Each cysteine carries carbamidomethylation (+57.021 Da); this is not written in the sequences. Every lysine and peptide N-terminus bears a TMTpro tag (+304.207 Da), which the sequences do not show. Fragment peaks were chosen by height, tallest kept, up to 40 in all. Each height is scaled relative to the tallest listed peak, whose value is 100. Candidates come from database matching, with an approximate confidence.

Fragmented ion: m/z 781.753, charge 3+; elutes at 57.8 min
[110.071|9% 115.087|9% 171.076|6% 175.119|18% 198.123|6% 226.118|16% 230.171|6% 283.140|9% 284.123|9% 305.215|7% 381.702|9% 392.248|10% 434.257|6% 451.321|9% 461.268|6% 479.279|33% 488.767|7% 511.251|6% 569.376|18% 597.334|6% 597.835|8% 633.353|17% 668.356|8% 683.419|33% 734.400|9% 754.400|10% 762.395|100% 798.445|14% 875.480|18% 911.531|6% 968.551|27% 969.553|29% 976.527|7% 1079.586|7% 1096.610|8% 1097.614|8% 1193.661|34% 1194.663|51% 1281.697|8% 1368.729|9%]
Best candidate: SSPGEITSSPQGLDNPALLR
ID confidence: almost certain
Chemical formula: C94[13C]7H168N26[15N]2O35
Explained intensity: 76%
Bond coverage: 14 of 19
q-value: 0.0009
Protein: Protein DDI1 homolog 2 (DDI2, Q5TDH0)
Precursor neutral mass: 2342.237 Da
Specificity: one end was not made by the enzyme
Order taken from the database: P3-G4, P16-L19
What each peak is: 762.395 b5, 1193.661 y11, 683.419 y6, 479.279 b2, 969.553 y9 isotope, 968.551 y9, 875.480 b6, 175.119 y1, 569.376 y5, 633.353 b4, 226.118 internal PQ, 798.445 y7, 392.248 b1, 734.400 a5, 284.123 internal PGE, 283.140 internal PQG, 1097.614 y10 isotope, 597.835 y11(2+) isotope, 1096.610 y10, 1079.586 y10-NH3, 305.215 whole tag, 976.527 b7, 911.531 y8, 461.268 b2-H2O, 597.334 y11(2+), 511.251 internal PQGLD, 198.123 internal PQ-CO

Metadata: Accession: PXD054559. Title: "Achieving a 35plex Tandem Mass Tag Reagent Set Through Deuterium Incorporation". Sample origin: Homo sapiens. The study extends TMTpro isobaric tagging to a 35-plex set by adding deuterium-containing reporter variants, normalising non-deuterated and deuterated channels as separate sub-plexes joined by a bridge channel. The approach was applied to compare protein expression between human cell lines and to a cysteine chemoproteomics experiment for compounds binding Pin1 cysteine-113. Conditions of this sample: material: cells. The digestion used trypsin. Fragment ions were generated by HCD.